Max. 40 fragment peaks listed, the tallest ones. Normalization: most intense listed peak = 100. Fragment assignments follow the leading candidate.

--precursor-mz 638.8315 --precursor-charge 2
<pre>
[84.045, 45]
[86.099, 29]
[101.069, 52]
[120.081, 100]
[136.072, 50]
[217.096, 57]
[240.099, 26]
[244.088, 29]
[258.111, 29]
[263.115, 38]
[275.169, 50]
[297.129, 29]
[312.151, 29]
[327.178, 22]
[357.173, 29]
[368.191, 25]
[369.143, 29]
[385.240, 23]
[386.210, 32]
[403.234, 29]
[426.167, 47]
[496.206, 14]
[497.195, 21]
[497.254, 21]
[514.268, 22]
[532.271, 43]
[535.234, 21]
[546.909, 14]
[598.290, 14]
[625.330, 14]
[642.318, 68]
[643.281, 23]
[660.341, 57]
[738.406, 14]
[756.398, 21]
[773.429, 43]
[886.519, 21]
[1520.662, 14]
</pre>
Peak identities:
84.05,E-H2O immonium
86.10,L/I immonium
120.08,F immonium
275.17,y3
386.21,y4-NH3
403.23,y4
514.27,y5-H2O
532.27,y5
642.32,y6-H2O
660.34,y6
756.40,y7-NH3
773.43,y7
886.52,y8
Candidate: FDQLLQEQGAK (confidence 99%)
PTMs: none
Calculated mass: 1275.6459 Da
Precursor mass error: +2.0 ppm
Cleavages seen: 6 of 10
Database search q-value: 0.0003
Precursor neutral mass: 1275.648 Da
Residues whose order the peaks leave open: F1-Q3, G9-K11

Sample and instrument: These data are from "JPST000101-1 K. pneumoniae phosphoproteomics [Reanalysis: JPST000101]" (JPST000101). Source species: Klebsiella pneumoniae. The protease used was trypsin. The spectra were recorded on TripleTOF 5600.